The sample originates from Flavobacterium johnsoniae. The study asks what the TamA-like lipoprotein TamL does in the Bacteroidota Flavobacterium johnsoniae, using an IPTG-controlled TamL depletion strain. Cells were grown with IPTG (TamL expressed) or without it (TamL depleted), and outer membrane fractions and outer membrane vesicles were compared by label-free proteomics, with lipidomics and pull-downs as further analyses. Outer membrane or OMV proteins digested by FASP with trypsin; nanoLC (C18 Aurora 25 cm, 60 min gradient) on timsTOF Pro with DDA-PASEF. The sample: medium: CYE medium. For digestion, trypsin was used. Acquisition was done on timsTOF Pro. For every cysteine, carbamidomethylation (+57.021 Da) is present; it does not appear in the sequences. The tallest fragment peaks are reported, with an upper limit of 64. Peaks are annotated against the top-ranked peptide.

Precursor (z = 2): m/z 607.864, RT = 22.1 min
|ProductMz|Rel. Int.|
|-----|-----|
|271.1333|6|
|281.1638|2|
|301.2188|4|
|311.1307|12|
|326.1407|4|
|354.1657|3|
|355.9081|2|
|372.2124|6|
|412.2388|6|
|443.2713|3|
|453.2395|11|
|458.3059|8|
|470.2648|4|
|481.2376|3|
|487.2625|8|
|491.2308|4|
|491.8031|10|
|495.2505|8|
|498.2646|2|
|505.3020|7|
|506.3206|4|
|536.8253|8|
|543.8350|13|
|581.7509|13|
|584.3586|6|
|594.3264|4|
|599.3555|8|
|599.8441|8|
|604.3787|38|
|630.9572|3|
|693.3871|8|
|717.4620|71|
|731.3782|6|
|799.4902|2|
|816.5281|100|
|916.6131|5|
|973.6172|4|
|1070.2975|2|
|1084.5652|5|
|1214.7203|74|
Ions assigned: y4+ at 505.3020, y5+ at 604.3787, y6+ at 717.4620, y7+ at 816.5281, y8++ at 458.3059, y10++ at 543.8350, b6+ at 498.2646, b6-NH3+ at 481.2376, b7-NH3+ at 594.3264, b8-NH3+ at 693.3871, prec-NH3++ at 599.3555, prec+ at 1214.7203
Top candidate: GANGVVIVTTKR [very strong, 99%]
Mods: none | Calculated mass: 1213.7143 Da | Share of listed intensity explained: 68% | Cleavages seen: 6 of 11 | Protein: TonB-linked outer membrane protein, SusC/RagA family (SAMN05444388_1266, A0A1M5W982) | Location: 241-252 | Observed mass: 1213.713 Da